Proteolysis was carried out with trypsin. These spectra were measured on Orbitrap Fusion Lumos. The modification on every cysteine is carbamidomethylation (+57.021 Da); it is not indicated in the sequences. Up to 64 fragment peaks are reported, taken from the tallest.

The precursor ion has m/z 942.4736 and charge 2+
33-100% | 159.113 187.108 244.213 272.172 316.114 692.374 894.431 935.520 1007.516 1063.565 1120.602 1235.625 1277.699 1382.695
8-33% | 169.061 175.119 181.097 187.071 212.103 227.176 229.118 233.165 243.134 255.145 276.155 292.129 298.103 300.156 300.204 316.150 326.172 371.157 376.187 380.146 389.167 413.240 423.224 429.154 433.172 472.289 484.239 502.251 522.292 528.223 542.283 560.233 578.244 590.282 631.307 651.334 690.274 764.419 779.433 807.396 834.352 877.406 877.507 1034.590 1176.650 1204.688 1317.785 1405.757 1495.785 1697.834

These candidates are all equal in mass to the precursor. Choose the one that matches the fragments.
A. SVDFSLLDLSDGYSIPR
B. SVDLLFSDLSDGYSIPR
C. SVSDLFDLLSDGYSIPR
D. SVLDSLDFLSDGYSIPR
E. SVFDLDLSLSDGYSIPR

The answer is SVSDLFDLLSDGYSIPR, option C. Ion types: b and y; matched: 10 for A, 9 for B, 15 for C, 11 for D and 9 for E.

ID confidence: very high, 99%
Matched peaks:
159.113  a2
175.119  y1
187.108  b2
227.176  int LL
229.118  int DL
255.145  y2-NH3
272.172  y2
316.150  int SDL
371.157  b4-H2O
376.187  int DLF
389.167  b4
472.289  y4
484.239  b5-H2O
502.251  b5
631.307  b6-H2O
692.374  y6
807.396  y7
877.406  y8-NH3
894.431  y8
1007.516  y9
1120.602  y10
1235.625  y11
1382.695  y12
1495.785  y13
1697.834  y15